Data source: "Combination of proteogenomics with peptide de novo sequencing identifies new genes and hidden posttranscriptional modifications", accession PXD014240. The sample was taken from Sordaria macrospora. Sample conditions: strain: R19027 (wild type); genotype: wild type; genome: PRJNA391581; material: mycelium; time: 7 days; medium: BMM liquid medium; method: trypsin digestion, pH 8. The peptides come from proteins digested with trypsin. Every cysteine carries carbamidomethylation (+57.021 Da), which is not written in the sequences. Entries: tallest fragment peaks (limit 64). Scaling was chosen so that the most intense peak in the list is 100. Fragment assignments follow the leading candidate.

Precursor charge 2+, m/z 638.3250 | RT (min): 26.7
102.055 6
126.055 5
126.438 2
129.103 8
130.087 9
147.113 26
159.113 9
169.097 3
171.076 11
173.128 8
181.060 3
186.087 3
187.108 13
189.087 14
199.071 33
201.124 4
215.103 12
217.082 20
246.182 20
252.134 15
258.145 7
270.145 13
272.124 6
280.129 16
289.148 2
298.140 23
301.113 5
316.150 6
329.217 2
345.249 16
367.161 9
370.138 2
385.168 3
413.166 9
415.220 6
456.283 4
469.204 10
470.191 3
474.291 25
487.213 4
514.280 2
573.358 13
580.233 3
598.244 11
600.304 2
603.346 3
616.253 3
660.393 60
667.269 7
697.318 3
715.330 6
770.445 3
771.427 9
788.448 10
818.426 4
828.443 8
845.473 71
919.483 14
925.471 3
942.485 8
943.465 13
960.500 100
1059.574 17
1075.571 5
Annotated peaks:
mz,ion
147.11,y1 +K
246.18,y2 +V
345.25,y3 +V
474.29,y4 +E
573.36,y5 +V
660.39,y6 +S
788.45,y7 +Q
845.47,y8 +G
960.50,y9 +D
1059.57,y10 +V
217.08,b2 +ES
316.15,b3 +V
616.25,b6 +DGQ
129.10,y1-H2O
130.09,y1-NH3
456.28,y4-H2O
770.45,y7-H2O
771.43,y7-NH3
828.44,y8-NH3
942.49,y9-H2O
943.47,y9-NH3
199.07,b2-H2O
298.14,b3-H2O
413.17,b4-H2O
470.19,b5-H2O
598.24,b6-H2O
102.06,a1
189.09,a2
159.11,SV-CO internal
169.10,SV-H2O internal
186.09,GQ internal
187.11,SV internal
215.10,VD internal
272.12,VDG internal
301.11,DGQ internal
415.22,SVEV internal
Interpretation: ESVDGQSVEVVK (secure, 99%)
Formula: C53H90N14O22
Precursor error: +0.0 ppm
Explained intensity: 78%
Bonds covered: 10 of 11
Protein: Porphobilinogen deaminase (SMACR_07975, A0A8S8ZMP3)
Location: 284-295
Protein's organism: Sordaria macrospora
Precursor neutral mass: 1274.635 Da
Likely interfering peptide: SLGVTSQGAGASLK, charge 2, m/z 638.35; its peaks: b2 201.12, b3 258.15, y7 603.35, y10 919.48, y12 1075.57